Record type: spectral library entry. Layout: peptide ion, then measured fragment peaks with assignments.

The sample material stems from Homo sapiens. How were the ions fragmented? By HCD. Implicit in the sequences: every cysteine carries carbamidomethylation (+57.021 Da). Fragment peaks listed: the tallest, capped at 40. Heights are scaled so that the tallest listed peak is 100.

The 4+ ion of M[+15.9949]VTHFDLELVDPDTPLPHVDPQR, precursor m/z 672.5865
110.072 4 imm H
175.120 10 y1
183.150 4
185.093 7 internal DP-CO
185.166 5
213.088 15 internal DP
235.120 11 internal PH
296.125 5 internal PDT-H2O
314.136 12 internal PDT
328.115 4 internal DPD
328.188 3 internal LVD
376.198 7 y6^2+
383.203 3 y3-NH3
400.232 100 y3
411.149 3
424.724 23 y7^2+
429.164 4 internal DPDT
449.217 15 internal PHVD
457.908 4 y12^3+
495.226 6 b8^2+
496.286 3
515.260 8 y4
524.275 3 internal PDTPL
529.794 8 y9^2+
571.312 3 y10-H2O^2+
580.317 13 y10^2+
614.330 9 y5
659.354 4 internal PLPHVD
677.353 3 y12-H2O^2+
686.357 13 y12^2+
747.316 12 b6
751.389 5 y6
760.402 6
848.441 41 y7
860.401 11 b7
925.446 5 b8-CH4SO
972.480 10
989.443 34 b8
1058.579 16 y9
1102.528 10 b9
Reliability: secure, 99%

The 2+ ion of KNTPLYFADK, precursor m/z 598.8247
128.071 9
129.103 77 y1-H2O
130.087 7 y1-NH3
145.098 7
147.114 30 y1
173.093 25
207.025 7
226.120 38 b2-NH3
243.147 16 b2
244.130 9 y2-H2O
262.142 13 y2
277.924 32
284.011 9
294.956 8
313.027 35
333.181 17 y3
344.195 13 b3
359.068 10
371.108 7
374.214 8
406.063 14
406.118 15
421.531 8
454.977 67
479.983 29
480.249 29 y4
490.964 11
589.819 15 precursor-H2O^2+
590.312 37 precursor-NH3^2+
636.435 9
643.315 11 y5
717.426 38
756.394 8 y6
812.474 8
853.452 100 y7
934.486 9
954.497 47 y8
1050.539 12 b9
1068.541 36 y9
1128.733 11
Reliability: secure, 99%

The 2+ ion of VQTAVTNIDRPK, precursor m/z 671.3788
105.066 7
117.103 17
129.102 29 y1-H2O
152.057 100
175.119 7
185.092 6
211.108 17 b2-NH3
213.086 11
228.134 53 b2
244.166 13 y2
311.171 7 b3-H2O
329.182 15 b3
382.209 11 b4-H2O
400.219 11 b4
400.268 13 y3
470.756 5
515.295 8 y4
516.800 7
557.816 18 y10^2+
572.637 12
572.971 13
576.797 10
595.236 10
612.838 8 y11-H2O^2+
613.337 10 y11-NH3^2+
617.289 35
621.843 11 y11^2+
625.332 6
653.858 8
662.375 19 precursor-H2O^2+
663.236 15
742.427 13 y6
843.469 53 y7
882.386 7
940.502 8
942.537 27 y8
943.552 10
983.596 7
1013.574 24 y9
1114.622 69 y10
Reliability: secure, 99%

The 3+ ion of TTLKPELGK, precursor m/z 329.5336
112.076 8
129.102 100 y1-H2O
130.086 33 y1-NH3
147.113 7 y1
157.097 10
169.133 2
174.992 6
175.107 18 a2
176.989 3
185.092 2 b2-H2O
186.123 5 y2-H2O
187.144 25 internal TL-CO
197.128 3 internal TL-H2O
199.108 5 internal PE-CO
203.102 7 b2
204.134 15 y2
215.139 4 internal TL
226.153 3 internal KP
227.102 19 internal PE
242.186 6 internal LK
256.002 3
272.160 4 y5^2+
284.009 14
308.855 16
317.218 27 y3
327.695 4 y6-NH3^2+
336.207 9 y6^2+
340.186 9 internal PEL
392.750 5 y7^2+
397.206 4 internal PELG
415.219 4
428.249 5 y4-H2O
443.272 10 y8^2+
446.258 5 y4
448.265 2
507.293 3
525.302 7 y5-H2O
543.313 76 y5
653.396 3 y6-H2O
671.408 18 y6
Reliability: secure, 99%